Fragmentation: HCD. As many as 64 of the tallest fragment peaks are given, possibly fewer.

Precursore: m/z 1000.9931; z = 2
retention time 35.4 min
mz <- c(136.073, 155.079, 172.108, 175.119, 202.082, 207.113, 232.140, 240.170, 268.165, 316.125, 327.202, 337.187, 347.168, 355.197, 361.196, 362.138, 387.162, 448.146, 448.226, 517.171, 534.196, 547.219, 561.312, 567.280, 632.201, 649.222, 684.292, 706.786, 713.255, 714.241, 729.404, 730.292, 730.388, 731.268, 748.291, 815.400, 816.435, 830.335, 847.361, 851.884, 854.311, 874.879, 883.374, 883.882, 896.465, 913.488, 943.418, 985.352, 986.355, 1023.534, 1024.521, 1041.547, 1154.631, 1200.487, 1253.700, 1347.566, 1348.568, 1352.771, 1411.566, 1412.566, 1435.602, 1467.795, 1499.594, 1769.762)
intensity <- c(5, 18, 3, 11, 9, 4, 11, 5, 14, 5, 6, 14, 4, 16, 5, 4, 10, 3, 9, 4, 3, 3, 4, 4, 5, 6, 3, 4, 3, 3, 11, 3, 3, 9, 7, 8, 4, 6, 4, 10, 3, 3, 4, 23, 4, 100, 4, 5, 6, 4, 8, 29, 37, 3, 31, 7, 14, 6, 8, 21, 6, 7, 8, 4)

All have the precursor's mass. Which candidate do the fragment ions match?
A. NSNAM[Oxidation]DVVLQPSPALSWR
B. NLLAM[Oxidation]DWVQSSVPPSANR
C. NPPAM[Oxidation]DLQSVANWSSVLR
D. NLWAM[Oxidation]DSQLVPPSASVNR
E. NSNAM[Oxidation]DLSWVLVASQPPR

NSNAM[Oxidation]DVVLQPSPALSWR, labeled A. Matched b and y fragment ions: 19 for A, 1 for B, 1 for C, 2 for D and 8 for E.

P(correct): 0.99
Ion assignments: y8 = 913.49, y10 = 1154.63, y11 = 1253.70, y9 = 1041.55, y1 = 175.12, y6 = 729.40, b4 = 387.16, b7-NH3 = 731.27, y3 = 448.23, b2 = 202.08, y9-NH3 = 1024.52, b7 = 748.29, y13 = 1467.80, b8-NH3 = 830.34, b6 = 649.22, y12 = 1352.77, b6-NH3 = 632.20, y2 = 361.20, b3 = 316.13, b8 = 847.36, b5-NH3 = 517.17, y9-H2O = 1023.53, internal-M[Oxidation]DV = 362.14, y8-NH3 = 896.47, y4 = 561.31, y7 = 816.44, b9-NH3 = 943.42, b5 = 534.20, internal-NAM[Oxidation]D = 448.15, b7-CH4SO = 684.29